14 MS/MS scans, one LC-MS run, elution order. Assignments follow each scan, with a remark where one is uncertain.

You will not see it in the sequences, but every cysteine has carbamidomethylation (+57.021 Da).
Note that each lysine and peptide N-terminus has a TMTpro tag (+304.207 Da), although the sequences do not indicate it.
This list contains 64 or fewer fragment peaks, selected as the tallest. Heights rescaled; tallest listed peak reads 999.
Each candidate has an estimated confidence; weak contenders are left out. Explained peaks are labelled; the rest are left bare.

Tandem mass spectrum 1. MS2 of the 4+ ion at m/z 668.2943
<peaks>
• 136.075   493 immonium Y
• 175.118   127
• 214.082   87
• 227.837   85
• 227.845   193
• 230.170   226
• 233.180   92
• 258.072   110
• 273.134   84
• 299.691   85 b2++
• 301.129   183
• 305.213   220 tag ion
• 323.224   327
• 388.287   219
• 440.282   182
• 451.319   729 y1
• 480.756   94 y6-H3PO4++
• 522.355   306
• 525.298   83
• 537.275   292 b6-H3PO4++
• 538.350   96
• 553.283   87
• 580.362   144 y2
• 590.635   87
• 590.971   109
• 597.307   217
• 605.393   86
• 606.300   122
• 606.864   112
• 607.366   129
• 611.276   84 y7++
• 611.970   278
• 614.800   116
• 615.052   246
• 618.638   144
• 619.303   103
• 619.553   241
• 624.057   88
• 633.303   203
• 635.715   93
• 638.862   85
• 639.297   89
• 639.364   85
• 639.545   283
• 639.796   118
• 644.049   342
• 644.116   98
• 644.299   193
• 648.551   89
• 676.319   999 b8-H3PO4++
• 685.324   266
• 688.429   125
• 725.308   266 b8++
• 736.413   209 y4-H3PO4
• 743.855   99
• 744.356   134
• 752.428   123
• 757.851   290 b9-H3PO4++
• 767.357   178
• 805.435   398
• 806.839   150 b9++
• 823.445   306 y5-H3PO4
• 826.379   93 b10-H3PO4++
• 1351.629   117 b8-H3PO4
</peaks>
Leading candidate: RHQYS[Phospho]DYDYHSSS[Phospho]EK (0.55) / RHQYS[Phospho]DYDYHSS[Phospho]SEK (0.35) / RHQYS[Phospho]DYDYHS[Phospho]SSEK (0.05)
Source protein: Tight junction protein 2 (TJP2, Q9UDY2); Protein's organism: Homo sapiens; Measured neutral mass: 2669.148 Da

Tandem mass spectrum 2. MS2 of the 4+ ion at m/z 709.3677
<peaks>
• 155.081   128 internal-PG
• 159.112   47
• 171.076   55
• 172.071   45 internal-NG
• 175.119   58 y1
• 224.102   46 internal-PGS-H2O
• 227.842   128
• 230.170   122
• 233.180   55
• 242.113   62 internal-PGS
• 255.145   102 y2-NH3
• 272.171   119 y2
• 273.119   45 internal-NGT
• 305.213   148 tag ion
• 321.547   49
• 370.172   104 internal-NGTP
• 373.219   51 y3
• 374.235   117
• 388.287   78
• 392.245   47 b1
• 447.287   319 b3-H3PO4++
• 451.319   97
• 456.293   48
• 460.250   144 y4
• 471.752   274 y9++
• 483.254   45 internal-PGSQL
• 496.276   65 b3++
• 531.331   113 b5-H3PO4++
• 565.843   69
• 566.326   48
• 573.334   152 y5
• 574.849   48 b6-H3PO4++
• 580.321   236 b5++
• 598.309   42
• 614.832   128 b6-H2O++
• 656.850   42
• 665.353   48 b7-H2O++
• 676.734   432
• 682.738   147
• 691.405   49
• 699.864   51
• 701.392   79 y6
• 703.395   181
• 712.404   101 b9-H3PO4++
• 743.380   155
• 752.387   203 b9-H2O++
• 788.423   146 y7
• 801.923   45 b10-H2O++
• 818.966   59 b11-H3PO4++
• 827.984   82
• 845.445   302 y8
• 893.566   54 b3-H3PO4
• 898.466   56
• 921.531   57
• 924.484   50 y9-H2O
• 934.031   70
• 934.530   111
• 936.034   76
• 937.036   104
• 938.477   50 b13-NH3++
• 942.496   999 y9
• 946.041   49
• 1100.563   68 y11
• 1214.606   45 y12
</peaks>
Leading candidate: SKS[Phospho]PASTSSVNGTPGSQLSTPR (0.90) / S[Phospho]KSPASTSSVNGTPGSQLSTPR (0.10)
PTMs: phosphorylation on S3; Monoisotopic mass: 2833.4468 Da; Bonds covered: 14 of 21; Source protein: Serine/threonine-protein kinase DCLK1 (DCLK1, O15075); Protein's organism: Homo sapiens; Measured neutral mass: 2833.442 Da

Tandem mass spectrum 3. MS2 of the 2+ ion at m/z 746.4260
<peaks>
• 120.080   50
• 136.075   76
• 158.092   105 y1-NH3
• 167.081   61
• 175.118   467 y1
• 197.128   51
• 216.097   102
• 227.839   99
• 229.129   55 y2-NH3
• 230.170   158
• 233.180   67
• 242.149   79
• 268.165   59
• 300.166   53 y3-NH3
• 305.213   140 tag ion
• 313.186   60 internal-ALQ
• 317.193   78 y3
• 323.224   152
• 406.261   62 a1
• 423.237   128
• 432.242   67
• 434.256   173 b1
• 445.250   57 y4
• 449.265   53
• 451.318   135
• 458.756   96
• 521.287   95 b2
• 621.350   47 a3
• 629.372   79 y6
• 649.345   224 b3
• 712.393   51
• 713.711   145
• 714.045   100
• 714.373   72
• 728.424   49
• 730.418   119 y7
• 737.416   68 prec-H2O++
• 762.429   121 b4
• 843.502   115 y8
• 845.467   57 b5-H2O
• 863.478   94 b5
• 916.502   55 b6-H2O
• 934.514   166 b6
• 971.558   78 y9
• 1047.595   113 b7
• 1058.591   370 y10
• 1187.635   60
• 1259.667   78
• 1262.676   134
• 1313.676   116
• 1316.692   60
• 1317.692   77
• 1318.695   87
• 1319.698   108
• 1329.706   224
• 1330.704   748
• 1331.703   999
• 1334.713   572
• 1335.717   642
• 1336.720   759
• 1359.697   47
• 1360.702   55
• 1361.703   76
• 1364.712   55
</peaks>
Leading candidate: ESQLTALQAAR (0.99)
PTMs: only the fixed ones; Monoisotopic mass: 1490.8377 Da; Bonds covered: 9 of 10; Source protein: Citron Rho-interacting kinase (CIT, O14578); Protein's organism: Homo sapiens; Measured neutral mass: 1490.837 Da

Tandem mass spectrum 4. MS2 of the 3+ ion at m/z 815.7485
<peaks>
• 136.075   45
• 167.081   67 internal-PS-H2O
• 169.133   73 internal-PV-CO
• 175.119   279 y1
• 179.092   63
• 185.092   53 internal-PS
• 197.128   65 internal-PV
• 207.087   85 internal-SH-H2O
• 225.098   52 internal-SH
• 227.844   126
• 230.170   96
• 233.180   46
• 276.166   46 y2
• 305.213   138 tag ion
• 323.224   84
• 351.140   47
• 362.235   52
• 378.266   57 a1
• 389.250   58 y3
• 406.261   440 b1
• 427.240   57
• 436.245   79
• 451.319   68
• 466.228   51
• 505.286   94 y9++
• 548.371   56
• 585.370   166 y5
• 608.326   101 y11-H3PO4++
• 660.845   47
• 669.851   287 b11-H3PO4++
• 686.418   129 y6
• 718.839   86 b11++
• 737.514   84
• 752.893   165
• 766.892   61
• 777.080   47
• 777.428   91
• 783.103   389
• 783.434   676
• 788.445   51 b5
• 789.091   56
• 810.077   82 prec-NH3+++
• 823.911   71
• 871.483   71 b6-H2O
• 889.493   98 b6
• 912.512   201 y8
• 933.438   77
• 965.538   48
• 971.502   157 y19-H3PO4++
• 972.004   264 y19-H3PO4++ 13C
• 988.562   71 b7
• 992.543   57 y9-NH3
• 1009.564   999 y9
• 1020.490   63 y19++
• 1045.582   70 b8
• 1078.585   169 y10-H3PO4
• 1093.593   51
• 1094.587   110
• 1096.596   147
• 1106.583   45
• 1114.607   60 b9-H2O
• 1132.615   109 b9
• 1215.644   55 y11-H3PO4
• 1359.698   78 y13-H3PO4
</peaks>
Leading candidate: TPPSTTVGSHS[Phospho]PPETPVLTR (0.98)
PTMs: phosphorylation on S11; Monoisotopic mass: 2444.2273 Da; Bonds covered: 13 of 19; Source protein: MYND-type zinc finger-containing chromatin reader ZMYND8 (ZMYND8, Q9ULU4); Protein's organism: Homo sapiens; Measured neutral mass: 2444.224 Da

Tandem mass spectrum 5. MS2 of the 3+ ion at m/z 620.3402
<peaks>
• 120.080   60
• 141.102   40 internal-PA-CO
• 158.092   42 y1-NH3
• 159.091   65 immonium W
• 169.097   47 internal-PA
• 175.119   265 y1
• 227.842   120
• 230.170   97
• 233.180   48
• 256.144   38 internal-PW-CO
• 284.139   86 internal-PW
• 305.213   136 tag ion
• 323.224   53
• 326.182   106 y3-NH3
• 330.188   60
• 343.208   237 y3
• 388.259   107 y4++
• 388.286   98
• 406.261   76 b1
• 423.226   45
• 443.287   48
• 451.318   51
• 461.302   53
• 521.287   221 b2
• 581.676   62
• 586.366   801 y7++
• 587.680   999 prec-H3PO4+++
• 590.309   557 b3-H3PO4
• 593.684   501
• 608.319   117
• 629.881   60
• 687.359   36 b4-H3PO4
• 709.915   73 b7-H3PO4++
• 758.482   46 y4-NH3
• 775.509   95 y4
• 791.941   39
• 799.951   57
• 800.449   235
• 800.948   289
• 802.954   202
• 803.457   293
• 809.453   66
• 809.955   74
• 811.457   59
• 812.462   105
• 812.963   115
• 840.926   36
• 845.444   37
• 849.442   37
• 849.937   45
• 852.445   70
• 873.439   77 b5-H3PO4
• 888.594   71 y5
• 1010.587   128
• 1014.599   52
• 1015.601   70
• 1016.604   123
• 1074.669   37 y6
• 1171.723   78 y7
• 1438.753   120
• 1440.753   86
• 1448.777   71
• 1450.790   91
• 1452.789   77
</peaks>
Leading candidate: TDS[Phospho]PWIKPAR (0.99)
PTMs: phosphorylation on S3; Monoisotopic mass: 1857.9999 Da; Bonds covered: 8 of 9; Source protein: Histone-lysine N-methyltransferase EHMT1 (EHMT1, Q9H9B1); Protein's organism: Homo sapiens; Measured neutral mass: 1857.999 Da

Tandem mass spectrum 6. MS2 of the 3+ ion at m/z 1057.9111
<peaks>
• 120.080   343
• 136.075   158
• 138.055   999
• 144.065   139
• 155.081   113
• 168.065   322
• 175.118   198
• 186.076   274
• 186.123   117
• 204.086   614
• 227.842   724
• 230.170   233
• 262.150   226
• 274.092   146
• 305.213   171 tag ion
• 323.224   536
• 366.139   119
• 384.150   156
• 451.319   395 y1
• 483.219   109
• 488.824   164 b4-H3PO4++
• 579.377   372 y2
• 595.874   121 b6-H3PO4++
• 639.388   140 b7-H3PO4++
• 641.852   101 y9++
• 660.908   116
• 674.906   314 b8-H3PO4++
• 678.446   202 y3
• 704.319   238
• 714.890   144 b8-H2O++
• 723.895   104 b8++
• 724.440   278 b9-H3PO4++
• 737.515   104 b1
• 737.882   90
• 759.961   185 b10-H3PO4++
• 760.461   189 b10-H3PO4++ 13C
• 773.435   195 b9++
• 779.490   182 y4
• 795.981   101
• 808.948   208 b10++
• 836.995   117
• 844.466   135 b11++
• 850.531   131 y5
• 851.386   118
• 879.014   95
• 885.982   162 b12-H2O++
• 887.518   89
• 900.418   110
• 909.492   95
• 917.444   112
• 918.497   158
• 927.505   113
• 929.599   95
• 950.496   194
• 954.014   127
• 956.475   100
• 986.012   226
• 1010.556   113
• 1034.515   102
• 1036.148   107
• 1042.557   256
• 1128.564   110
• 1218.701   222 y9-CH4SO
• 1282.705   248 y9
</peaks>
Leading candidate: KVAS[Phospho]VDSAVAATTPTSM[Oxidation]ATVQK (0.98)
PTMs: phosphorylation on S4 and oxidation on M17; Monoisotopic mass: 3170.7080 Da; Bonds covered: 11 of 21; Source protein: Protein CUSTOS (CUSTOS, Q96C57); Protein's organism: Homo sapiens; Measured neutral mass: 3170.711 Da

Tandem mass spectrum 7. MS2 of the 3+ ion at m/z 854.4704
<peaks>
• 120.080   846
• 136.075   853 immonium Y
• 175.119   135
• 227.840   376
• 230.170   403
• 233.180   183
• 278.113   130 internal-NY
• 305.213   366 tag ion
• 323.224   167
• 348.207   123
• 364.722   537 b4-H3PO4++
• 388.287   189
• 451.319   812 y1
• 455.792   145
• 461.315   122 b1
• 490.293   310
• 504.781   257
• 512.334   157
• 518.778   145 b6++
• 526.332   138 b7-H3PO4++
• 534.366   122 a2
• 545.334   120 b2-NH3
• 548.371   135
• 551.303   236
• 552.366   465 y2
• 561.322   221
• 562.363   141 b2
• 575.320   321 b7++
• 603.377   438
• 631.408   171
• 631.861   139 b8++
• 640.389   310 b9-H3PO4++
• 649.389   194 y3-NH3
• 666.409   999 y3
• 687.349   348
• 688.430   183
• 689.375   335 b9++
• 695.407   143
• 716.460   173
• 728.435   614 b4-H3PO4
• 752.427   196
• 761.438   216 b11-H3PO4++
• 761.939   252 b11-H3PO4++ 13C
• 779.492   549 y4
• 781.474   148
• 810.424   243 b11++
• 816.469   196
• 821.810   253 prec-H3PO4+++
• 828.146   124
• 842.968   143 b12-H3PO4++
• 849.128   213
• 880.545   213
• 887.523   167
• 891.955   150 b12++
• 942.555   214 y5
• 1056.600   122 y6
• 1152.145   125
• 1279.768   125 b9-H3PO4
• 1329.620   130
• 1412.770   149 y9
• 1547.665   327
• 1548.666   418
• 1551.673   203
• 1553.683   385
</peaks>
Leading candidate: RTPS[Phospho]PLILDQNYINTK (0.99)
PTMs: phosphorylation on S4; Monoisotopic mass: 2560.3911 Da; Bonds covered: 12 of 15; Source protein: Cyclin-L1 (CCNL1, Q9UK58); Protein's organism: Homo sapiens; Measured neutral mass: 2560.389 Da

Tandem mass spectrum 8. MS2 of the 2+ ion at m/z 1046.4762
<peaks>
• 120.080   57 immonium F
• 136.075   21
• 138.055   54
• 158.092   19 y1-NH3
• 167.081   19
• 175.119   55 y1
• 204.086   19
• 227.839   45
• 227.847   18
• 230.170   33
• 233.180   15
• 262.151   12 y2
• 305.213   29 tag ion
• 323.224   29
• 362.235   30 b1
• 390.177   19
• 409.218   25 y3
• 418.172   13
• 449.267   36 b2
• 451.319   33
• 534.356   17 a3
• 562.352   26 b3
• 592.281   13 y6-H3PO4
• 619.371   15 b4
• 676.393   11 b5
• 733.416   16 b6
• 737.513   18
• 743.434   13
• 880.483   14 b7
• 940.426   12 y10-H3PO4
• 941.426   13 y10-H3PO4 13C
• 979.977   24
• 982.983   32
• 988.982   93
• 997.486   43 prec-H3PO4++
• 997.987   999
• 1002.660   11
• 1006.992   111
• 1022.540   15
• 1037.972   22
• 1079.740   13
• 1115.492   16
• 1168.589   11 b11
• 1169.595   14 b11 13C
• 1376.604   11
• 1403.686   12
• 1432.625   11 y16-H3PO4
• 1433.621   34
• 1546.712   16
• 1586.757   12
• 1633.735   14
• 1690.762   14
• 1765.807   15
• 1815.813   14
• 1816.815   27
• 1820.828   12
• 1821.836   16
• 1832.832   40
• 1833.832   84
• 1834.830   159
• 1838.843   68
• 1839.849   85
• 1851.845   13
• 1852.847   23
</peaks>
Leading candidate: GSLGGGFSSGGFSGGS[Phospho]FSR (0.75) / GSLGGGFSSGGFS[Phospho]GGSFSR (0.25)
Source protein: Keratin, type I cytoskeletal 10 (KRT10, P13645); Protein's organism: Homo sapiens; Measured neutral mass: 2090.938 Da

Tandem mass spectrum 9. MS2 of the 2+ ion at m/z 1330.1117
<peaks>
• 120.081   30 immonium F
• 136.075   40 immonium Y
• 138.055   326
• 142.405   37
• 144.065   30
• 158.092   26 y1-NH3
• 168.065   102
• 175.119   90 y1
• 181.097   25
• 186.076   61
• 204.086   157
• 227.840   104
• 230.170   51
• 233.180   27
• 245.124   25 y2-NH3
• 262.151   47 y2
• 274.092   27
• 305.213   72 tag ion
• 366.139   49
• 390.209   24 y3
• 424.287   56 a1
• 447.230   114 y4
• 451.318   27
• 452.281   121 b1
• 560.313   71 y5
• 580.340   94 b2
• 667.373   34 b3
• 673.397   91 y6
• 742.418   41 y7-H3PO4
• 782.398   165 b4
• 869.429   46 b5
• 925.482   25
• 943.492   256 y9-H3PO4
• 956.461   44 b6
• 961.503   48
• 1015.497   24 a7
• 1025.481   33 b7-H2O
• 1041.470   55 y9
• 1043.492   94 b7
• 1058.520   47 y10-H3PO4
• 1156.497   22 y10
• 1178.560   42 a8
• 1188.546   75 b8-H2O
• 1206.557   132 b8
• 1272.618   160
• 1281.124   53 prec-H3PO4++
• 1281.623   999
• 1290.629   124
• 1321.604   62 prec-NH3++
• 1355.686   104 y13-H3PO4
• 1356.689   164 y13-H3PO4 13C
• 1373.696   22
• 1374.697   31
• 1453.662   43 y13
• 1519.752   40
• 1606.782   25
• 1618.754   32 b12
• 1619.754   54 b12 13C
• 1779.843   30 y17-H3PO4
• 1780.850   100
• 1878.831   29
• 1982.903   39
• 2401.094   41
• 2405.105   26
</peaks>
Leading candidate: FQSDSSSYPTVDSNS[Phospho]LLGQSR (0.95)
PTMs: phosphorylation on S15; Monoisotopic mass: 2658.2135 Da; Bonds covered: 16 of 20; Source protein: Serine/arginine repetitive matrix protein 2 (SRRM2, Q9UQ35); Protein's organism: Homo sapiens; Measured neutral mass: 2658.209 Da

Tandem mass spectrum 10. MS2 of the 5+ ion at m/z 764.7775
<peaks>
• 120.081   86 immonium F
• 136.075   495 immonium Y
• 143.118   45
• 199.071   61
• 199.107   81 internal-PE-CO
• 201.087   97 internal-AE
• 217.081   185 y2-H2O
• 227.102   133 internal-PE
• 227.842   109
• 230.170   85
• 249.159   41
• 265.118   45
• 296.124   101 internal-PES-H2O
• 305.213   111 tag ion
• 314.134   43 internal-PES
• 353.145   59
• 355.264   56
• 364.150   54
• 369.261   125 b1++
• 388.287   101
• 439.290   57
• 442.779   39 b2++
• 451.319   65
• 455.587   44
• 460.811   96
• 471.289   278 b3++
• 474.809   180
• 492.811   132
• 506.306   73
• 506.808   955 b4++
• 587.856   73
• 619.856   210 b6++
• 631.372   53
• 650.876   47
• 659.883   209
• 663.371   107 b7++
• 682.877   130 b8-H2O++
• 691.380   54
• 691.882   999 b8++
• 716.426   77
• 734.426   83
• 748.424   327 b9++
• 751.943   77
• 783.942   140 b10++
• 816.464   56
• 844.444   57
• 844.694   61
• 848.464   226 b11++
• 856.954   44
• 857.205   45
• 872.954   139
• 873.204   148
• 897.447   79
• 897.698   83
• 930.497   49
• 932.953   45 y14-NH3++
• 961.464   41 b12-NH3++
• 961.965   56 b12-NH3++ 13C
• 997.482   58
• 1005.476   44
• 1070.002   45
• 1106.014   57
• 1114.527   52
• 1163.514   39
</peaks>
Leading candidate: KM[Oxidation]GAPESGLAEY[Phospho]LFDKHTLGDSDNES (0.75) / KM[Oxidation]GAPESGLAEYLFDKHTLGDS[Phospho]DNES (0.10) / none of these (0.15)
Source protein: Ferritin heavy chain (FTH1, P02794); Protein's organism: Homo sapiens; Measured neutral mass: 3818.851 Da

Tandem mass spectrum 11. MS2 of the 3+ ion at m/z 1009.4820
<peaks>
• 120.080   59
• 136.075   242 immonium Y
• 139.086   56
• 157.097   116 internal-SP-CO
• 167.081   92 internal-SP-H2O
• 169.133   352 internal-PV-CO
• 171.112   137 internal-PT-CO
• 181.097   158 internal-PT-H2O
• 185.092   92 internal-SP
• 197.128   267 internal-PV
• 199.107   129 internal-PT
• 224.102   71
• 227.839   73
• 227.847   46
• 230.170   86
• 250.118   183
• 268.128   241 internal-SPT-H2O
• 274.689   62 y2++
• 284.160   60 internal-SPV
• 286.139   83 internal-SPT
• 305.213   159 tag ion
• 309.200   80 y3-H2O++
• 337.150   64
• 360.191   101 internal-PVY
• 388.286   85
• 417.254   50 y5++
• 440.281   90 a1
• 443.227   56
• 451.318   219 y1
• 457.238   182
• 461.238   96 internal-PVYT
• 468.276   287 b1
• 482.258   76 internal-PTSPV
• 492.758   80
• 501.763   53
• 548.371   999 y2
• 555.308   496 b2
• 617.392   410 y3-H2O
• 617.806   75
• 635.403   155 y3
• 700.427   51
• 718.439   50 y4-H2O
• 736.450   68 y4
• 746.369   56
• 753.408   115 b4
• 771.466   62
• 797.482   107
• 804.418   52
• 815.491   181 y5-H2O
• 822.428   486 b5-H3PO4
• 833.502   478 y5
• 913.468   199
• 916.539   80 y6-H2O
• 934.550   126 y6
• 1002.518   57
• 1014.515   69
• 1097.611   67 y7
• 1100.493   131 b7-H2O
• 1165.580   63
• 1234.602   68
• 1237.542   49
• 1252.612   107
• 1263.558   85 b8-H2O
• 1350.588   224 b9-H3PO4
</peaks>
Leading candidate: YSPTS[Phospho]PTYS[Phospho]PTSPVYTPTSPK (0.40) / YSPTS[Phospho]PT[Phospho]YSPTSPVYTPTSPK (0.40) / YSPTS[Phospho]PTYSPTS[Phospho]PVYTPTSPK (0.10)
Source protein: DNA-directed RNA polymerase II subunit RPB1 (POLR2A, P24928); Protein's organism: Homo sapiens; Measured neutral mass: 3025.424 Da

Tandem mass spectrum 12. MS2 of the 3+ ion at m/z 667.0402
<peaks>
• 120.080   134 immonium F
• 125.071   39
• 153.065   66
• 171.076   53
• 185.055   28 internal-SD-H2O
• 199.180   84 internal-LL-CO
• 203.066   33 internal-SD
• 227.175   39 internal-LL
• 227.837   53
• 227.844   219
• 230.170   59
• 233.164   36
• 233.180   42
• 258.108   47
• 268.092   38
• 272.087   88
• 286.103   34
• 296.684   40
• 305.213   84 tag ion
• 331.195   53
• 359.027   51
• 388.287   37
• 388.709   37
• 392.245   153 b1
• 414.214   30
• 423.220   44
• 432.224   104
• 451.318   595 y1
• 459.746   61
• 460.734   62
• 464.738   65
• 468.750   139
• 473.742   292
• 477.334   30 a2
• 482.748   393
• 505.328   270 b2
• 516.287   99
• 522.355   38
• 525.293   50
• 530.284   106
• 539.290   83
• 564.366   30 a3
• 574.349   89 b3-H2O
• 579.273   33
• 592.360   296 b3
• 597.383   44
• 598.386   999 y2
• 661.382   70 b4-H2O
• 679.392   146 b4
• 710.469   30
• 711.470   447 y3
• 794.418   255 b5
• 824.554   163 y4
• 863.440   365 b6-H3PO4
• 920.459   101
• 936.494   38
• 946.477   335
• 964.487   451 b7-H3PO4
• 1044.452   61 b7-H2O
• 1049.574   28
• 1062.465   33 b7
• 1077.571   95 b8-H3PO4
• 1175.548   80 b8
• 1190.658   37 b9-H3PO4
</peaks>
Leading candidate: SLSSDS[Phospho]TLLLFK (0.98)
PTMs: phosphorylation on S6; Monoisotopic mass: 1998.0936 Da; Bonds covered: 10 of 11; Source protein: Claspin (CLSPN, Q9HAW4); Protein's organism: Homo sapiens; Measured neutral mass: 1998.099 Da

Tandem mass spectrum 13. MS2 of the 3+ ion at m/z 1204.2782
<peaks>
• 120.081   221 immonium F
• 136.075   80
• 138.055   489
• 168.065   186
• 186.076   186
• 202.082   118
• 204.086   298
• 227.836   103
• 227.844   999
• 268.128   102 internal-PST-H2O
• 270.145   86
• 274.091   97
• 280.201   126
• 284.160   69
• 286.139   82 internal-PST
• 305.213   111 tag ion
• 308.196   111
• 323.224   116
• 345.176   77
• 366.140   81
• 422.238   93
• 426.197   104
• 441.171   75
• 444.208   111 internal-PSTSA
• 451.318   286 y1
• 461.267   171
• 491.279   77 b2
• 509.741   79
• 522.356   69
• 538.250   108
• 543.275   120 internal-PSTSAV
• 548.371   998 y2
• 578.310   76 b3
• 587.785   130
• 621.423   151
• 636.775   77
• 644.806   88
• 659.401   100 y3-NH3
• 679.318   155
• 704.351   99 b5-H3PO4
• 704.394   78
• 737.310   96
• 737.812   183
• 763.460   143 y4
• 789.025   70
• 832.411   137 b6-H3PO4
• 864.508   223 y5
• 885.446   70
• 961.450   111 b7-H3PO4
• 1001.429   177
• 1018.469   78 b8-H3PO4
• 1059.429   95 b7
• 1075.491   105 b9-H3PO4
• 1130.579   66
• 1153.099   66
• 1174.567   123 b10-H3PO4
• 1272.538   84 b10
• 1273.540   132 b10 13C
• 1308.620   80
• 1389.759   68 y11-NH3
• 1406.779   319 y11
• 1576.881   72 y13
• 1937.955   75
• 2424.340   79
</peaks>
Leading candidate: GESGS[Phospho]QEGGVNSFSTLIGLPSTSAVTSQPK (0.85) / none of these (0.15)
PTMs: phosphorylation on S5; Monoisotopic mass: 3609.8060 Da; Bonds covered: 10 of 29; Source protein: Protein AF-10 (MLLT10, P55197); Protein's organism: Homo sapiens; Measured neutral mass: 3609.813 Da

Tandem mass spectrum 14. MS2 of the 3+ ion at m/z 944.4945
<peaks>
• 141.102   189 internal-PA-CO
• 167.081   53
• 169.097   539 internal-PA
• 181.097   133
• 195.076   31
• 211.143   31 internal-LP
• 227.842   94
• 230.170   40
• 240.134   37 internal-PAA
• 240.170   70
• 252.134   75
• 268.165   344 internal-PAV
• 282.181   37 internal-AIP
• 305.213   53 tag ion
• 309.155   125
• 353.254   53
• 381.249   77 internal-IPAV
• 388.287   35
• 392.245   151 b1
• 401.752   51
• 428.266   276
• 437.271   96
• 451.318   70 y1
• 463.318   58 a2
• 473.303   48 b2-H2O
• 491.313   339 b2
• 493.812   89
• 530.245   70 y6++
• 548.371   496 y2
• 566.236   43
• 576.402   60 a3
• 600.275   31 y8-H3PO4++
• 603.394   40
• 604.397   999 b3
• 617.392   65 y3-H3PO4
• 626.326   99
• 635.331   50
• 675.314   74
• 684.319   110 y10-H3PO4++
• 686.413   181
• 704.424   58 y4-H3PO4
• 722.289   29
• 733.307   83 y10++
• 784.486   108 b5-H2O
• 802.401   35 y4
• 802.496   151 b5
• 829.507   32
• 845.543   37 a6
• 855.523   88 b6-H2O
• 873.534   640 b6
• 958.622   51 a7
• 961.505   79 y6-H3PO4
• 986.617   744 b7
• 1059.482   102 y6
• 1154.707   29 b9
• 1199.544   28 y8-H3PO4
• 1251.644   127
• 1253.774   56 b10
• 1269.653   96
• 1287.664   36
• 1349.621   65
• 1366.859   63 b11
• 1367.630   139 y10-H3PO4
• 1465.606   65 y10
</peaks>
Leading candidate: SVLPTAIPAVLPAAS[Phospho]PCSS[Phospho]PK (0.95) / SVLPTAIPAVLPAAS[Phospho]PCS[Phospho]SPK (0.05)
PTMs: phosphorylation on S15 and phosphorylation on S19; Monoisotopic mass: 2830.4602 Da; Bonds covered: 13 of 20; Source protein: Serine/threonine-protein kinase D3 (PRKD3, O94806); Protein's organism: Homo sapiens; Measured neutral mass: 2830.462 Da

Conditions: Organism of origin: Homo sapiens. Sample conditions: method: TMTpro 18-plex, Orbitrap HCD MS2. The protease here was trypsin. Acquired with HCD fragmentation.